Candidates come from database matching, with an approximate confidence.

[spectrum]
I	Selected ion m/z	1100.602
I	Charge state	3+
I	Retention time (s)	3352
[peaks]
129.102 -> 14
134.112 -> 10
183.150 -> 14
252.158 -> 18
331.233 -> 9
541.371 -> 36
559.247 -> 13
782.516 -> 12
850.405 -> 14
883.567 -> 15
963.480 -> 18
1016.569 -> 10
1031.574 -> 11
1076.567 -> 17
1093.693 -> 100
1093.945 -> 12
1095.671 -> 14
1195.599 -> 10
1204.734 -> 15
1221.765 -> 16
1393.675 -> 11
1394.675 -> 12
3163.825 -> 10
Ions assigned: y3 = 331.233, y5 = 541.371, y8 = 782.516, y9 = 883.567, y11 = 1093.693, y12 = 1221.765, b5 = 559.247, b7 = 850.405, b8 = 963.480, b9 = 1076.567, b12 = 1393.675, y1-H2O = 129.102, y12-NH3 = 1204.734, b12 iso1 = 1394.675
Leading candidate: SDNIEKYLIMGEISLDGSLQPITGALPIAIK (90%)
Modifications: none; Chemical formula: C148H247N35O47S; Theoretical neutral mass: 3298.7734 Da; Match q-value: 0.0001; Organism: Cellulophaga lytica; Measured neutral mass: 3298.784 Da

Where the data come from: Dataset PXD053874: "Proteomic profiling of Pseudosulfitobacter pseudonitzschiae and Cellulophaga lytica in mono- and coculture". Organisms in this study: Cellulophaga lytica and Pseudosulfitobacter pseudonitzschiae. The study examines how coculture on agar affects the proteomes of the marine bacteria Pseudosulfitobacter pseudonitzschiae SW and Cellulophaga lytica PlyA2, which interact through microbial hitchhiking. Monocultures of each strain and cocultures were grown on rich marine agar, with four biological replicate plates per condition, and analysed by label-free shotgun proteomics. Experimental condition: material: cells from agar colonies; medium: RMAR agar (1.2% agar). For digestion, trypsin was used. Precursors were fragmented using HCD; instrument: Orbitrap Exploris 480.